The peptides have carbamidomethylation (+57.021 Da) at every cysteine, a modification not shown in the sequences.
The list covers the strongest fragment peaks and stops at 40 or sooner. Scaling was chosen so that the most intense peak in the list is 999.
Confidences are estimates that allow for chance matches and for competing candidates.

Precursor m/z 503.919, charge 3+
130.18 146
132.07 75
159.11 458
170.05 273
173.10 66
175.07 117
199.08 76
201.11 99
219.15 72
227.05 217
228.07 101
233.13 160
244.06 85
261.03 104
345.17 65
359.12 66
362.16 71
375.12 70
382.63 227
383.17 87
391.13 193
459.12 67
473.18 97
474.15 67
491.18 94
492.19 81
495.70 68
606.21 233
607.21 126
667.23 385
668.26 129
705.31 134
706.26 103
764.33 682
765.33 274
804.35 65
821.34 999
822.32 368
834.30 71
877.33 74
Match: VFSSAIAEVDENTK 90%
Chemical formula: C65H104N16O25
Monoisotopic mass: 1508.7359 Da
Matched intensity: 14%
Backbone bonds with an ion: 5 of 13
Protein: Nitrogenase-stabilizing/protective protein NifW (nifW, Q9KJL4)
Organism: Trichodesmium erythraeum
Residues the ladder does not order: V1-A7, N12-K14
Fragment matches:
130.18 → y(1)-NH3+
219.15 → a(2)+
345.17 → y(3)-NH3+
362.16 → y(3)+
473.18 → y(4)-H2O+
491.18 → y(4)+
606.21 → y(5)+
705.31 → y(6)+
834.30 → y(7)+

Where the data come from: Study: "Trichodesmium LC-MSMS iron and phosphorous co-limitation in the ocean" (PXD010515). Organism(s): Trichodesmium erythraeum IMS101. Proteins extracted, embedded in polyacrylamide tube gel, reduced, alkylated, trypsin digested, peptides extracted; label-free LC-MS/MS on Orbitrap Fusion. The digesting enzyme was trypsin. The mass spectrometer used for acquisition was Orbitrap Fusion. Fragment m/z values are accurate only to about 0.5.